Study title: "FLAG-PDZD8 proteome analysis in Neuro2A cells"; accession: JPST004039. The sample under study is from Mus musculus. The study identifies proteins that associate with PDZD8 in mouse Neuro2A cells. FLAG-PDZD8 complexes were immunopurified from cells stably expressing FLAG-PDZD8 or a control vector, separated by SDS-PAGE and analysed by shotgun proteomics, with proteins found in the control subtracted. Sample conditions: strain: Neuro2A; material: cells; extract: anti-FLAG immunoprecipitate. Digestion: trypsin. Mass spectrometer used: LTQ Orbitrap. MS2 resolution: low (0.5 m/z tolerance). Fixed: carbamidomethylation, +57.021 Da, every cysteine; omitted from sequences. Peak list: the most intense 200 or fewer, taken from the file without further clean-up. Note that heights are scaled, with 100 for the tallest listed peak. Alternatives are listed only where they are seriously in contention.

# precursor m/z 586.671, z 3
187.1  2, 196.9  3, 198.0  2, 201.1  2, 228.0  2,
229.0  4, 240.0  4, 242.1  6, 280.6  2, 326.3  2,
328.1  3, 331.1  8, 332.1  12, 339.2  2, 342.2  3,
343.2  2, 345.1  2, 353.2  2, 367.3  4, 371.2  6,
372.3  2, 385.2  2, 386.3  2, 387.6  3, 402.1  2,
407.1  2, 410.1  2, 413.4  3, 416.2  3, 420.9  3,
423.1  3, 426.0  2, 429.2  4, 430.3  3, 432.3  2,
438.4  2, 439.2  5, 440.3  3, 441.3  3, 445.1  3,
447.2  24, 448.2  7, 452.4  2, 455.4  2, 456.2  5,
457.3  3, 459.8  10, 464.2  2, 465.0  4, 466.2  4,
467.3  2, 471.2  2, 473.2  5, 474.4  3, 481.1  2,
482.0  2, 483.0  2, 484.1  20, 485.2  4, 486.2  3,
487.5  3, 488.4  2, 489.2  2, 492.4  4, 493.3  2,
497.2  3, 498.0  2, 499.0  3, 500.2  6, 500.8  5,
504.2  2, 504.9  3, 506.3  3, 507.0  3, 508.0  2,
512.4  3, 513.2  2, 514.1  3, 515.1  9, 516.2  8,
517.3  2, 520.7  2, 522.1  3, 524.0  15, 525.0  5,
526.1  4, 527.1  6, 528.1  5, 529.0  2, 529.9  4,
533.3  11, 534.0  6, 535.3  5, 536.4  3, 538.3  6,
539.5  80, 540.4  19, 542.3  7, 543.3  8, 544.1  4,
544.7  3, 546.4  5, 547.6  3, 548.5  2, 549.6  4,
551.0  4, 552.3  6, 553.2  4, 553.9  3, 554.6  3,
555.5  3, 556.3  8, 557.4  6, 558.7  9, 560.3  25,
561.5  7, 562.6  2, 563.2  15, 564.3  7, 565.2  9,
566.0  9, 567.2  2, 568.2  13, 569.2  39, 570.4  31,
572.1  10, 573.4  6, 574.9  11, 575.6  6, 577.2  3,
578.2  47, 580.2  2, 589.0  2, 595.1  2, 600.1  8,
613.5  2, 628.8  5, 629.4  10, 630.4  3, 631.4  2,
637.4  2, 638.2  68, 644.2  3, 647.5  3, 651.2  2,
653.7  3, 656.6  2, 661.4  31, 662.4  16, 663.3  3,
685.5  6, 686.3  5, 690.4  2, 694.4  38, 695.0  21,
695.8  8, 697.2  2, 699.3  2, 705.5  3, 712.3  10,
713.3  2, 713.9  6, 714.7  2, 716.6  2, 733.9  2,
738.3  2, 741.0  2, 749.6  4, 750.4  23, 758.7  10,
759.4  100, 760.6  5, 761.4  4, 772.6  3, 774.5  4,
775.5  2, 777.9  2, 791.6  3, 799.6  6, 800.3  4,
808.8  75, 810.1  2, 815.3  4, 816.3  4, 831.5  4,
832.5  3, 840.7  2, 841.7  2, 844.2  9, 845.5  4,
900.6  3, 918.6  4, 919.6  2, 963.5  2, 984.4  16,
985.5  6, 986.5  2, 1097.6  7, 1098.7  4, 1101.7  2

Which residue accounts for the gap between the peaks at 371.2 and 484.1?
The step is 112.9; leucine or isoleucine (L/I) has residue mass 113.1 and matches it.

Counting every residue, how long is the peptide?
Number of residues: 17.

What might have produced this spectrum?
1) AAVELVEKSGITLDGKK: 99%

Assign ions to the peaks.
242.1 b3, 332.1 y3, 371.2 b4, 372.3 b4+i, 447.2 y4, 448.2 y4+i, 459.8 y9^2, 484.1 b5, 485.2 b5+i, 524.0 y10^2, 539.5 y15^3, 560.3 y5, 561.5 y5+i, 563.2 y16^3, 565.2 b6-H2O, 600.1 b12^2, 638.2 y12^2, 661.4 y6, 662.4 y6+i, 694.4 y13^2, 712.3 b7, 713.3 b7+i, 759.4 y14^2, 774.5 y7, 775.5 y7+i, 808.8 y15^2, 844.2 y16^2, 984.4 b10, 985.5 b10+i, 1097.6 b11, 1098.7 b11+i

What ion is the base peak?
m/z: 759.4 | Ion: y14^2 | Description: the last 14 residues (ELVEKSGITLDGKK), charge 2+

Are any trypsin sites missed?
2 missed, following K8 and K16.

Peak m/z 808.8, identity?
The identity of the m/z 808.8 peak is y15^2: the last 15 residues (VELVEKSGITLDGKK), charge 2+.

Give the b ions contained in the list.
b3, b4, b5, b7, b10, b11 and b12.